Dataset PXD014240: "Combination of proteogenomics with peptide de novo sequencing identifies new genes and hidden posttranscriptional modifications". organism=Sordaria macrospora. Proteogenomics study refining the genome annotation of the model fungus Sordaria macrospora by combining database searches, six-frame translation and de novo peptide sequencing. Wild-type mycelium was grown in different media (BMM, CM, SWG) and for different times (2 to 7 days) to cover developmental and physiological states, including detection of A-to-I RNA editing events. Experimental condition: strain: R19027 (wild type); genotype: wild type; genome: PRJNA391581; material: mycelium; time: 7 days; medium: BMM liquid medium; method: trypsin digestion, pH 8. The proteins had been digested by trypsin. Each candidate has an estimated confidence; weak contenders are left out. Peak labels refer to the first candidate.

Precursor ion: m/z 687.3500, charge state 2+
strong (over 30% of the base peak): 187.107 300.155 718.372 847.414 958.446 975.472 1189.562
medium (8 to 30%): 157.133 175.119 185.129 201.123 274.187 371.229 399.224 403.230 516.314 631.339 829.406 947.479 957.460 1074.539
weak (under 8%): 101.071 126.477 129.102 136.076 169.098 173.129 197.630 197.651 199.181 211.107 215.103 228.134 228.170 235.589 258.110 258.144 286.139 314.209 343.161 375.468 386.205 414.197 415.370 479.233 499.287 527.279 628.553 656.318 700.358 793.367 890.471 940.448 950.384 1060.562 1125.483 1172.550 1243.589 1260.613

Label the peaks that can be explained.
m/z 175.119: y1 +R
m/z 274.187: y2 +V
m/z 403.230: y3 +E
m/z 516.314: y4 +I
m/z 631.339: y5 +D
m/z 718.372: y6 +S
m/z 847.414: y7 +E
m/z 975.472: y8 +Q
m/z 1074.539: y9 +V
m/z 1189.562: y10 +D
m/z 1260.613: y11 +A
m/z 185.129: b2 +LA
m/z 300.155: b3 +D
m/z 399.224: b4 +V
m/z 527.279: b5 +Q
m/z 656.318: b6 +E
m/z 386.205: y3-NH3
m/z 499.287: y4-NH3
m/z 700.358: y6-H2O
m/z 829.406: y7-H2O
m/z 957.460: y8-H2O
m/z 958.446: y8-NH3
m/z 479.233: y8-H2O^2
m/z 1172.550: y10-NH3
m/z 1243.589: y11-NH3
m/z 157.133: a2
m/z 371.229: a4
m/z 187.107: internal DV-CO
m/z 215.103: internal DV
m/z 228.134: internal VQ
m/z 258.110: internal QE
m/z 286.139: internal ADV
m/z 343.161: internal DVQ
m/z 414.197: internal ADVQ
m/z 101.071: imm Q

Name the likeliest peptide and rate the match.
#1 LADVQESDIEVR	0.99

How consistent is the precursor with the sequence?
Calculated m/z: 687.3490; error: +1.5 ppm.

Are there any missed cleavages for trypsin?
No missed cleavages.

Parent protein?
GH16 domain-containing protein (SMACR_00149, A0A8S8ZG34), residues 205 to 216.